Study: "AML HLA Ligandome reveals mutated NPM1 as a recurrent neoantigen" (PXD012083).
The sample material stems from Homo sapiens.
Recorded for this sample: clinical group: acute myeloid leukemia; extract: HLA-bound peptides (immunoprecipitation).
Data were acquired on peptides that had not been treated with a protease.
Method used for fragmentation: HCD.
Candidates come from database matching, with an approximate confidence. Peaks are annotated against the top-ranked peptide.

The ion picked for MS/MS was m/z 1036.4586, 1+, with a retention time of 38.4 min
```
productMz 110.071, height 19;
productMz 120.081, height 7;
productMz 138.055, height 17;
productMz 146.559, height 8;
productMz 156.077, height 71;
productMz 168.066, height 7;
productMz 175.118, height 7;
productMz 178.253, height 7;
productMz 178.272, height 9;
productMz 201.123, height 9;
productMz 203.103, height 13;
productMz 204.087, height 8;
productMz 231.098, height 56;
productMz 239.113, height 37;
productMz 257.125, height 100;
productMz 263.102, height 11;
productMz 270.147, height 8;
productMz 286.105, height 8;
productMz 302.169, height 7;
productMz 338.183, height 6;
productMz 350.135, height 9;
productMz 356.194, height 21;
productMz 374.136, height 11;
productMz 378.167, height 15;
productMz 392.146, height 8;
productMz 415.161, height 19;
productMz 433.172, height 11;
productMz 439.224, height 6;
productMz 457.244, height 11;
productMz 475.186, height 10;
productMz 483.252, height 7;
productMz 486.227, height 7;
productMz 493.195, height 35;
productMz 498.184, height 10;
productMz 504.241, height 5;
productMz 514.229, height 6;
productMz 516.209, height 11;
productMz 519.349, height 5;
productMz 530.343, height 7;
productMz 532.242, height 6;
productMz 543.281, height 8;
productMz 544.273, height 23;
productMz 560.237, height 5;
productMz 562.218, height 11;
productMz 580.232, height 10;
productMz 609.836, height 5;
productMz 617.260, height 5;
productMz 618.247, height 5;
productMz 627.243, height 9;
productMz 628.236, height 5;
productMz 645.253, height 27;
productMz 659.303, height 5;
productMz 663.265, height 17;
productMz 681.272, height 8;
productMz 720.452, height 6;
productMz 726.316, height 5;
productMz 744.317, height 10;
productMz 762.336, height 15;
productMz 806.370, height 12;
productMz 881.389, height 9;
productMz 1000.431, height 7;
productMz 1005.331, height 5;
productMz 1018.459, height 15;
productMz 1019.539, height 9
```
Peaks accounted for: y2 (257.125), y1 (156.077), b2 (231.098), y2-H2O (239.113), b4 (493.195), y5 (544.273), y3 (356.194), imm(H) (110.071), b6-H2O (663.265), b3 (378.167), precursor-H2O (1018.459), b7-H2O (762.336), a2 (203.103), y7 (806.370), y4 (457.244), int(FD) (263.102), int(EFD-H2O) (374.136), b5-H2O (562.218), b5 (580.232), b4-H2O (475.186), int(TV) (201.123), int(FDS) (350.135), b8 (881.389), b6 (681.272), int(EFD) (392.146), imm(F) (120.081), int(TVT) (302.169), y3-H2O (338.183), y6 (659.303)
Interpretation: TEFDSTVTH
Assignment confidence: 99%
Modifications: none
Molecular formula: C44H65N11O18
Theoretical neutral mass: 1035.4509 Da
Precursor mass error: +0.4 ppm
Source protein: BRCA1-associated RING domain protein 1 (BARD1, Q99728)
Location: 598-606
Organism: Homo sapiens
Measured neutral mass: 1035.451 Da
Order not shown by the fragments: T1-E2